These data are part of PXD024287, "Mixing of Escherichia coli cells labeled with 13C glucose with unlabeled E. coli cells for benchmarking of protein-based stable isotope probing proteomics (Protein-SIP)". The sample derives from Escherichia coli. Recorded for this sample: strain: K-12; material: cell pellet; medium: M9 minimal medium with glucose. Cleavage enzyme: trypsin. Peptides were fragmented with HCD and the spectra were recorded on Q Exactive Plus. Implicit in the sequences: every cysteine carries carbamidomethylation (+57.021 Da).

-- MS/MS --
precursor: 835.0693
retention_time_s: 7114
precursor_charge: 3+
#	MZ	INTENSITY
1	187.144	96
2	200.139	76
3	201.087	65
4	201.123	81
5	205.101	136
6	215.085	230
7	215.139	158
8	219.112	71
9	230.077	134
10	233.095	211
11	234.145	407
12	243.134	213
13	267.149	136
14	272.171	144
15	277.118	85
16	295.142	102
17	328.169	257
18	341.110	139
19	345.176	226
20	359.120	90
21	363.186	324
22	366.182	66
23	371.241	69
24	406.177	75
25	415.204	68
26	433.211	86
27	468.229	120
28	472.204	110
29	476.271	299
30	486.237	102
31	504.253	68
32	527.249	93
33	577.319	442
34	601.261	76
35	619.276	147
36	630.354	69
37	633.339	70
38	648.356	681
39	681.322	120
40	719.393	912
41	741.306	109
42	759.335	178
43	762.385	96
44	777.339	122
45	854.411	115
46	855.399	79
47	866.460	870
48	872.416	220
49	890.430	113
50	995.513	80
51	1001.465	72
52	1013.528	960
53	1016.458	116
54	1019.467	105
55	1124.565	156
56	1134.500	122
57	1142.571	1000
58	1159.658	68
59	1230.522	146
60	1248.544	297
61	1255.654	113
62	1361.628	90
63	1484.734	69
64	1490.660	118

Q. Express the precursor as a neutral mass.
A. Using (m/z − 1.00728) × 3, the mass is 2502.186 Da.

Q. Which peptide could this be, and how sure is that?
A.
1. MTLSADGTIEDNIEFFAATIESK, secure

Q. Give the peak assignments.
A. y10 1142.571; y9 1013.528; y7 719.393; y8 866.460; y6 648.356; y5 577.319; y2 234.145; y3 363.186; y4 476.271; b12 1248.544; b3-H2O 328.169; b2-H2O 215.085; y3-H2O 345.176; b9-H2O 872.416; int IE 243.134; b2 233.095; b8-H2O 759.335; int TL 215.139; y10-H2O 1124.565; b6 619.276; b12-H2O 1230.522; int EDN-H2O 341.110; int FF-CO 267.149; a2 205.101; int DN 230.077; b8 777.339; b11 1134.500; b14 1490.660; y11 1255.654; b9 890.430; int IEDN 472.204; b10 1019.467; int FF 295.142; b5-H2O 486.237; int TL-CO 187.144; int EDN 359.120; b13 1361.628; b4 433.211; int EF 277.118; int LS 201.123; y9-H2O 995.513; b6-H2O 601.261; b10-H2O 1001.465; int FA 219.112; y13 1484.734; b4-H2O 415.204; b5 504.253; int FFA 366.182

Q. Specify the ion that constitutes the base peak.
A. m/z: 1142.571 | Ion: y10 | Description: the last 10 residues (EFFAATIESK), charge 1+

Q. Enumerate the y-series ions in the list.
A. y2, y3, y4, y5, y6, y7, y8, y9, y10, y11 and y13.